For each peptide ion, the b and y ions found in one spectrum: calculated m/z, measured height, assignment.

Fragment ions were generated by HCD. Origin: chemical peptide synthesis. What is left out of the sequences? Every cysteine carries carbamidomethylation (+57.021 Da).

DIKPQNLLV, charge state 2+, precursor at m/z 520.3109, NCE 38
118.086 28 y1
229.118 18 b2
231.170 32 y2
291.666 4 b5²⁺
348.687 10 b6²⁺
357.213 3 b3
405.229 3 b7²⁺
582.325 39 b5
696.367 100 b6
809.452 29 b7
811.504 8 y7

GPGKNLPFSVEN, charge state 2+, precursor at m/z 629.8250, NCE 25
133.061 18 y1
155.081 5 b2
212.103 2 b3
262.103 42 y2
332.692 1 b7²⁺
340.198 11 b4
361.172 11 y3
406.227 4 b8²⁺
448.204 11 y4
449.743 26 b9²⁺
454.241 6 b5
499.277 28 b10²⁺
563.798 76 b11²⁺
567.325 100 b6
595.272 4 y5
601.314 5 y11²⁺
664.378 7 b7
692.325 61 y6
805.409 3 y7
811.446 30 b8
898.478 26 b9
919.452 1 y8
997.547 52 b10
1047.547 1 y9
1104.568 4 y10
1126.589 10 b11

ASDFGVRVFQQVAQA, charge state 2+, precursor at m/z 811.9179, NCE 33
159.076 10 b2
218.114 67 y2
274.103 34 b3
289.151 35 y3
421.172 7 b4
478.193 8 b5
516.278 4 y5
554.283 32 b10²⁺
577.262 8 b6
618.312 90 b11²⁺
667.846 16 b12²⁺
733.363 30 b7
832.431 29 b8
979.500 50 b9
1046.574 9 y9
1107.558 83 b10
1202.664 14 y11
1235.617 100 b11
1334.685 58 b12
1405.722 83 b13

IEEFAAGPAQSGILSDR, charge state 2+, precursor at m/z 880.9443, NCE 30
175.119 22 y1
243.134 29 b2
290.146 6 y2
372.177 30 b3
377.178 8 y3
490.262 12 y4
590.282 8 b5
660.367 10 y6
747.400 24 y7
875.458 15 y8
946.495 8 y9
1043.548 58 y10
1100.569 100 y11
1171.607 62 y12
1242.644 34 y13
1389.712 10 y14

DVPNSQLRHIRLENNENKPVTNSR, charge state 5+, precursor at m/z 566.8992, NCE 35
175.119 13 y1
215.103 16 b2
262.151 3 y2
312.155 1 b3
337.185 43 y6²⁺
376.194 5 y3
401.233 4 y7²⁺
458.254 2 y8²⁺
477.242 34 y4
520.286 1 b13³⁺
558.301 4 b14³⁺
576.310 21 y5
580.812 1 b10²⁺
595.318 1 y15³⁺
596.315 1 b15³⁺
636.818 1 y11²⁺
639.329 2 b16³⁺
658.863 1 b11²⁺
673.363 100 y6
773.419 3 y19³⁺
801.458 2 y7
802.430 2 y20³⁺
840.444 2 y21³⁺
915.501 5 y8

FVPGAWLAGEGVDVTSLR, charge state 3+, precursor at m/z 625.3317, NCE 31
175.119 32 y1
247.144 26 b2
288.203 10 y2
476.283 17 y4
575.351 56 y5
690.378 100 y6
789.446 9 y7
814.426 43 y16²⁺
846.468 37 y8
975.511 6 y9
1032.532 44 y10
1085.542 16 b11
1103.569 40 y11
1216.653 10 y12
1530.791 8 y15